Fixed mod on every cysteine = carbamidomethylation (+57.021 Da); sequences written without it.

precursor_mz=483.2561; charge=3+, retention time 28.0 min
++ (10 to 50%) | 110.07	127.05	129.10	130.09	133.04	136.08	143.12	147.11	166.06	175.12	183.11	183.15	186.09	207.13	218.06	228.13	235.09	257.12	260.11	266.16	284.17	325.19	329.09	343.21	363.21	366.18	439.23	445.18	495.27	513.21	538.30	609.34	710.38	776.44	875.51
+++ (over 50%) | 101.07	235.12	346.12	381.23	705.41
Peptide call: GAVCGQVAPLNPHK - 99%
PTMs: only the fixed ones
Chemical formula: C62H102N20O18S
Precursor error: +4.3 ppm
Bond coverage: 9 of 13
From protein: ADP-ribosylglycohydrolase (HMPREF9195_01188, A0AA87NMG5)
Position in protein: 267-280
Precursor neutral mass: 1446.746 Da
Stretches of unproven order: G1-V3, C4-G5, P9-L10
Peak identities: 110.07 -> immonium H; 129.10 -> y1-H2O; 130.09 -> y1-NH3; 133.04 -> immonium C(cam); 147.11 -> y1; 228.13 -> b3; 266.16 -> y2-H2O; 284.17 -> y2; 325.19 -> int PLN; 346.12 -> int CGQ; 363.21 -> y3-H2O; 381.23 -> y3; 445.18 -> b5; 495.27 -> y4; 705.41 -> y6; 776.44 -> y7; 875.51 -> y8
Probably mixed in: LHDM(+15.99)PETAVYTR/3 at m/z 483.57, with 175.12 -> y1; 366.18 -> b3; 439.23 -> y3; 513.21 -> b4; 538.30 -> y4; 609.34 -> y5; 710.38 -> y6

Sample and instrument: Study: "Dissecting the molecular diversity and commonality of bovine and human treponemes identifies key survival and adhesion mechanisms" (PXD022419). The protease here was trypsin. Acquisition instrument: Q Exactive.